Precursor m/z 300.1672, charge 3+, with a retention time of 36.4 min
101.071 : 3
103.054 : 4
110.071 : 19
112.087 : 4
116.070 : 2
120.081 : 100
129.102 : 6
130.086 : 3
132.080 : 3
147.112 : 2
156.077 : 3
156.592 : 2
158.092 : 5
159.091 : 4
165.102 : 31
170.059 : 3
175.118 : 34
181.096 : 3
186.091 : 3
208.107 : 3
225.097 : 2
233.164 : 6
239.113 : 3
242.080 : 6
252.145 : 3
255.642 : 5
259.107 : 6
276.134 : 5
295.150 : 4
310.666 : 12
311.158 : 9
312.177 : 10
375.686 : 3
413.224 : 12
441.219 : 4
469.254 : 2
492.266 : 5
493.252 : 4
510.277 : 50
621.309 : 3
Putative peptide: LFQPTHR (0.99)
Chemical formula: C41H63N13O10; Mass error: -2.6 ppm; Intensity explained: 75%; Bonds covered: 4 of 6; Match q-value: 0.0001; From protein: Lactoperoxidase (LPO, P22079); Organism: Homo sapiens; Stretches of unproven order: L1-Q3
Ion assignments: immonium Q = 101.071, immonium H = 110.071, immonium R-NH3 = 112.087, immonium F = 120.081, y2(2+) = 156.592, y1-NH3 = 158.092, y1 = 175.118, a2 = 233.164, int TH = 239.113, y4(2+) = 255.642, int FQ = 276.134, y2-NH3 = 295.150, y5-H2O(2+) = 310.666, y5-NH3(2+) = 311.158, y2 = 312.177, y3 = 413.224, y4-H2O = 492.266, y4-NH3 = 493.252, y4 = 510.277, y5-NH3 = 621.309

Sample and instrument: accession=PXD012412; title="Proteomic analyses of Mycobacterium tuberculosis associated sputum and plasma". Organisms in this study: Mycobacterium tuberculosis and Homo sapiens. Proteins digested by filter-aided sample preparation (FASP) with trypsin; shotgun LC-MS/MS on an Ultimate 3000 nano-LC coupled to a Q Exactive mass spectrometer, data-dependent acquisition. The sample: extract: FASP tryptic digest. Proteolysis was carried out with trypsin. Fragment spectra were generated by HCD and measured on Q Exactive.